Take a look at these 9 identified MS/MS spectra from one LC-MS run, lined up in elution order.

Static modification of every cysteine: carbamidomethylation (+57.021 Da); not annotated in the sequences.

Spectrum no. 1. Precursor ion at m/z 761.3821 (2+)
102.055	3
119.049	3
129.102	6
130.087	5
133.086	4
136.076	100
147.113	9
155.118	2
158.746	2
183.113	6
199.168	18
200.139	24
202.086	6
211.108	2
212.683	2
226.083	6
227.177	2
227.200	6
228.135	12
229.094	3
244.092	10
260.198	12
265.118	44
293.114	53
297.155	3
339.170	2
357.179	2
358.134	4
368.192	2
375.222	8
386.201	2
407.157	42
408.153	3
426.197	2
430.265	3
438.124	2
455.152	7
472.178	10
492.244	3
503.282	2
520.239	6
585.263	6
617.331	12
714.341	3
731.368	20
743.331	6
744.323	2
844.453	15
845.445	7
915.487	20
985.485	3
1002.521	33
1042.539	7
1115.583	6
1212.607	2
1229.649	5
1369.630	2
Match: YENLSAINNQDIK
Posterior probability: 99%
Competing matches: none
Interpreted peaks:
- 102.055: Imm-E
- 129.102: y1-H2O
- 130.087: y1-NH3
- 136.076: Imm-Y
- 147.113: y1
- 200.139: int NL-CO
- 226.083: int EN-H2O
- 228.135: int NL
- 229.094: int NN
- 244.092: int EN
- 260.198: y2
- 265.118: a2
- 293.114: b2
- 357.179: y6-H2O(2+)
- 358.134: int NQD
- 375.222: y3
- 386.201: int NLSA
- 407.157: b3
- 472.178: int NNQD
- 492.244: a4
- 503.282: y4
- 520.239: b4
- 617.331: y5
- 714.341: y6-NH3
- 731.368: y6
- 844.453: y7
- 915.487: y8
- 1002.521: y9
- 1229.649: y11

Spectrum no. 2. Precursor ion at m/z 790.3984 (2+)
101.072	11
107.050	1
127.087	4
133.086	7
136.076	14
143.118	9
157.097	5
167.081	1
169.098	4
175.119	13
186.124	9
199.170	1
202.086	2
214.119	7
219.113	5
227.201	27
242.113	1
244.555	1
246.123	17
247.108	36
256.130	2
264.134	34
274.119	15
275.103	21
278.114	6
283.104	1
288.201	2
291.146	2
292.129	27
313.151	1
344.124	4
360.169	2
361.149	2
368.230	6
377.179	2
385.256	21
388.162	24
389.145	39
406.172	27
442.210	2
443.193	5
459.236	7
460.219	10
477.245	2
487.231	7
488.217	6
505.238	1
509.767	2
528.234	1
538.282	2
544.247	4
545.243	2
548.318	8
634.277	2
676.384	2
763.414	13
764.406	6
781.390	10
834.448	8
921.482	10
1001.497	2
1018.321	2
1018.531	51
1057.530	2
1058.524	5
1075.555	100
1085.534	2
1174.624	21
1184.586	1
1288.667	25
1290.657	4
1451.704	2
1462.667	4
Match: QYNVGPSASQYPLR
Posterior probability: 99%
Competing matches: none
Interpreted peaks:
- 101.072: a1
- 136.076: Imm-Y
- 157.097: int VG
- 175.119: y1
- 186.124: int NV-CO
- 214.119: int NV
- 242.113: int GPS
- 256.130: int PSA
- 264.134: a2
- 274.119: b2-H2O
- 275.103: b2-NH3
- 278.114: int YN
- 288.201: y2
- 292.129: b2
- 313.151: int GPSA
- 368.230: y3-NH3
- 377.179: int YNV
- 385.256: y3
- 388.162: b3-H2O
- 389.145: b3-NH3
- 406.172: b3
- 477.245: a4
- 487.231: b4-H2O
- 488.217: b4-NH3
- 505.238: b4
- 509.767: y9(2+)
- 538.282: y10(2+)
- 544.247: b5-H2O
- 545.243: b5-NH3
- 548.318: y4
- 676.384: y5
- 763.414: y6
- 781.390: prec-H2O(2+)
- 834.448: y7
- 921.482: y8
- 1001.497: y9-NH3
- 1018.531: y9
- 1057.530: y10-H2O
- 1058.524: y10-NH3
- 1075.555: y10
- 1174.624: y11
- 1288.667: y12

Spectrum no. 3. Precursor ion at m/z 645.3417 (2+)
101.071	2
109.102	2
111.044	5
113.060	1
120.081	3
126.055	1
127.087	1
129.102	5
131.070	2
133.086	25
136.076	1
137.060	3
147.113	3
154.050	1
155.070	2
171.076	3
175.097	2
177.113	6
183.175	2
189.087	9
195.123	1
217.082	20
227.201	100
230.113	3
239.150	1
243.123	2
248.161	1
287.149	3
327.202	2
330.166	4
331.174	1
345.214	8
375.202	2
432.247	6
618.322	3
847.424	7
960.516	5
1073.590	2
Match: SEILTQWSPTK
Posterior probability: 99%
Competing matches: none
Interpreted peaks:
- 101.071: Imm-Q
- 129.102: y1-H2O
- 147.113: y1
- 189.087: a2
- 217.082: b2
- 248.161: y2
- 327.202: y3-H2O
- 330.166: b3
- 345.214: y3
- 432.247: y4
- 618.322: y5
- 847.424: y7
- 960.516: y8
- 1073.590: y9

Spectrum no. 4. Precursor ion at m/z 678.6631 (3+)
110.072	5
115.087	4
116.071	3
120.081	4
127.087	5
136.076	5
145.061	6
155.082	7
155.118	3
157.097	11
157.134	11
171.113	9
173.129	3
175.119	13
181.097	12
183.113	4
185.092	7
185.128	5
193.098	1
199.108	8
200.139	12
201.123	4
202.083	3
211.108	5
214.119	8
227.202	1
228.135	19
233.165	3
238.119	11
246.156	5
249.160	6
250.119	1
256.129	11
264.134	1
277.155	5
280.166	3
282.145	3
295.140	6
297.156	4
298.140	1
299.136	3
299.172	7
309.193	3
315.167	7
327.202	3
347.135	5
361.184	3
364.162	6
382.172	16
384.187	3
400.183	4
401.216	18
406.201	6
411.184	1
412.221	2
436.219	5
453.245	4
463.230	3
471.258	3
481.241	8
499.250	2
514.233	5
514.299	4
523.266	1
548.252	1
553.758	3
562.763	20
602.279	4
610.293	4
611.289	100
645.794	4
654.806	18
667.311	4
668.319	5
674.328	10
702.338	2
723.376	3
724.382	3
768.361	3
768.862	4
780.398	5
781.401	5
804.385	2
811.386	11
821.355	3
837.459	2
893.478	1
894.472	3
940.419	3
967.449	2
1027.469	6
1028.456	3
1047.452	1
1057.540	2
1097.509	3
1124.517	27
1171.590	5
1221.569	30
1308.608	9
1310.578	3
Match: SGGPTVNLSPPSEHCIPER
Posterior probability: 99%
Competing matches: none
Interpreted peaks:
- 110.072: Imm-H
- 127.087: int GP-CO
- 145.061: b2
- 155.082: int GP
- 157.097: int SP-CO
- 171.113: int PT-CO
- 173.129: int TV-CO
- 175.119: y1
- 181.097: int PT-H2O
- 183.113: int TV-H2O
- 185.092: int SP
- 199.108: int PT
- 200.139: int NL-CO
- 201.123: int TV
- 202.083: b3
- 214.119: int VN
- 228.135: int NL
- 238.119: int GPT-H2O
- 256.129: int GPT
- 264.134: int SPP-H2O
- 282.145: int SPP
- 297.156: int TVN-H2O
- 299.136: b4
- 315.167: int TVN
- 327.202: int VNL
- 382.172: b5-H2O
- 384.187: y3-NH3
- 400.183: b5
- 401.216: y3
- 406.201: y6(2+)
- 411.184: int HCI
- 412.221: int PTVN
- 471.258: a6
- 481.241: b6-H2O
- 499.250: b6
- 514.233: y8(2+)
- 514.299: y4
- 548.252: int PPSEH
- 553.758: y9-H2O(2+)
- 562.763: y9(2+)
- 602.279: y10-H2O(2+)
- 611.289: y10(2+)
- 645.794: y11-H2O(2+)
- 654.806: y11(2+)
- 674.328: y5
- 702.338: y12-H2O(2+)
- 768.361: y13(2+)
- 768.862: y13(2+) isotope
- 811.386: y6
- 1027.469: y8
- 1124.517: y9
- 1221.569: y10
- 1308.608: y11

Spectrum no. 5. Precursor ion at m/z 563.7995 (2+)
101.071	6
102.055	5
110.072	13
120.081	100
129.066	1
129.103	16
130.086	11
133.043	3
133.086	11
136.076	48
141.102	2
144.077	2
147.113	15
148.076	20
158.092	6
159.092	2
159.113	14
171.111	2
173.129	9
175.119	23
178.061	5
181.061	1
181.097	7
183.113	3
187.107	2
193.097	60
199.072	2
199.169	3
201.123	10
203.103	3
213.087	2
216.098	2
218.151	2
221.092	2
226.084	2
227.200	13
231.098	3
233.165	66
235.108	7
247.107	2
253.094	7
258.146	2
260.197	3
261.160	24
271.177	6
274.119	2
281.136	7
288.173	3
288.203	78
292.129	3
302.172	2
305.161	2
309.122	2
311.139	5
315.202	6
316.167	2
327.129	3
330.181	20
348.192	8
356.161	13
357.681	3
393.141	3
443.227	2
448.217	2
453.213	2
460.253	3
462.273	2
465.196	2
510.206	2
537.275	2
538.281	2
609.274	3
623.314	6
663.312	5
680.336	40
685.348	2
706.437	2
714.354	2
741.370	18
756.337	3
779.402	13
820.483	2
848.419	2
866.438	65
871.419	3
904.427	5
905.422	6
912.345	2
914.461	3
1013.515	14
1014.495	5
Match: IFSKM(ox)DKNK
Posterior probability: 95%
Competing matches: none
Interpreted peaks:
- 120.081: Imm-F
- 129.103: y1-H2O
- 130.086: y1-NH3
- 147.113: y1
- 233.165: a2
- 261.160: b2
- 330.181: b3-H2O
- 348.192: b3
- 623.314: b5
- 779.402: y6
- 848.419: b7-H2O
- 866.438: b7
- 1013.515: y8

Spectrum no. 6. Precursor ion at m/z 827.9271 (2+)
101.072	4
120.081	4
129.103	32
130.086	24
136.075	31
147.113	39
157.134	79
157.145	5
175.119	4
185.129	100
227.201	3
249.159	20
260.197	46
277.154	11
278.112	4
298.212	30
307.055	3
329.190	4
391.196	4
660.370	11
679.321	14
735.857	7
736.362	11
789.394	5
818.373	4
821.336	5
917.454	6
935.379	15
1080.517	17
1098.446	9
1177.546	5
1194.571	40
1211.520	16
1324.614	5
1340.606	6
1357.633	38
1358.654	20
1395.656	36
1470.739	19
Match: AILYNYQEREDIK
Posterior probability: 99%
Competing matches: none
Interpreted peaks:
- 101.072: Imm-Q
- 129.103: y1-H2O
- 130.086: y1-NH3
- 136.075: Imm-Y
- 147.113: y1
- 157.134: a2
- 185.129: b2
- 249.159: int LY-CO
- 260.197: y2
- 277.154: int LY
- 278.112: int YN
- 298.212: b3
- 391.196: int LYN
- 660.370: y5
- 679.321: y10(2+)
- 735.857: y11(2+)
- 736.362: y11(2+) isotope
- 917.454: y7
- 1080.517: y8
- 1177.546: y9-NH3
- 1194.571: y9
- 1340.606: y10-NH3
- 1357.633: y10
- 1395.656: b11
- 1470.739: y11

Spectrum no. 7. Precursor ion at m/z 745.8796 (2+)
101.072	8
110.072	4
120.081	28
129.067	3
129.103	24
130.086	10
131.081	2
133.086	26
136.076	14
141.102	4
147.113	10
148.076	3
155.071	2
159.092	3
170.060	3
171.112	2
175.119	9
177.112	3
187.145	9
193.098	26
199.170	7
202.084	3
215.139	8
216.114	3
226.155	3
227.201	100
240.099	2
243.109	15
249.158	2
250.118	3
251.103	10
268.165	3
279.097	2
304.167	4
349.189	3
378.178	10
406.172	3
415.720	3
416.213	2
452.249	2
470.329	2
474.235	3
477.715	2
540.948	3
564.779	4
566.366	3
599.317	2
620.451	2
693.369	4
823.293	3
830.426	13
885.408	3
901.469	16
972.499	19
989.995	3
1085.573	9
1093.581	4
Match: AGNYLAAHYQNLR
Posterior probability: 99%
Competing matches: none
Interpreted peaks:
- 101.072: a2
- 110.072: Imm-H
- 129.067: b2
- 136.076: Imm-Y
- 175.119: y1
- 243.109: b3
- 378.178: a4
- 406.172: b4
- 415.720: y6(2+)
- 693.369: y5
- 830.426: y6
- 901.469: y7
- 972.499: y8
- 1085.573: y9

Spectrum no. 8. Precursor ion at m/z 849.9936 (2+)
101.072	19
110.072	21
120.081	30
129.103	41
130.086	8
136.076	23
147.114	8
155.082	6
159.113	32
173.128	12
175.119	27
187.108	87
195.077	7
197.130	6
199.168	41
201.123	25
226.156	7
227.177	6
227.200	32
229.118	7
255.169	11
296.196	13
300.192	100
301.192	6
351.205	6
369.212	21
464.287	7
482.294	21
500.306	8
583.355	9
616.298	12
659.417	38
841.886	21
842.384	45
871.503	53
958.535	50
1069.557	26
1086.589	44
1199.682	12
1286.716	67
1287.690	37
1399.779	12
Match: SVIISIQSPDGVTVKR
Posterior probability: 99%
Competing matches: none
Interpreted peaks:
- 101.072: Imm-Q
- 159.113: a2
- 173.128: int IS-CO
- 175.119: y1
- 187.108: b2
- 201.123: int IS
- 227.177: int II
- 300.192: b3
- 482.294: b5-H2O
- 500.306: b5
- 659.417: y6
- 871.503: y8
- 958.535: y9
- 1069.557: y10-NH3
- 1086.589: y10
- 1199.682: y11
- 1286.716: y12
- 1399.779: y13

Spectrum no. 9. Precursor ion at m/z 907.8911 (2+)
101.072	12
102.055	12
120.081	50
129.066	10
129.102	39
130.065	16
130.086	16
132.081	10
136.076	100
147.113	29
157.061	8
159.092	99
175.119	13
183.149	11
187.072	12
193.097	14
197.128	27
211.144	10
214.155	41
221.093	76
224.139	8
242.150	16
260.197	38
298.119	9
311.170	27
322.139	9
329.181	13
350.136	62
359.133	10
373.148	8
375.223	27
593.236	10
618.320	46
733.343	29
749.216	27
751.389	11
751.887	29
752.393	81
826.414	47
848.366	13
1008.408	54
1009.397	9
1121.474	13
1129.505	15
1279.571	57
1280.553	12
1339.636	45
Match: YGEWGTICDDGWDIK
Posterior probability: 99%
Competing matches: none
Interpreted peaks:
- 102.055: Imm-E
- 129.102: y1-H2O
- 130.086: y1-NH3
- 136.076: Imm-Y
- 147.113: y1
- 159.092: Imm-W
- 187.072: int GE
- 193.097: a2
- 221.093: b2
- 260.197: y2
- 322.139: a3
- 350.136: b3
- 359.133: int DGW
- 373.148: int GEW
- 375.223: y3
- 593.236: b5
- 618.320: y5
- 733.343: y6
- 848.366: y7
- 1008.408: y8
- 1121.474: y9
- 1279.571: y11

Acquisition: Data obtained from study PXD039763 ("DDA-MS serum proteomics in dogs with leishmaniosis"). The analysed material came from Canis lupus familiaris. Sample conditions: material: serum; extract: SCX elution 100 mM NH4HCO3. Digestion enzyme: trypsin. Acquisition was done on Q Exactive.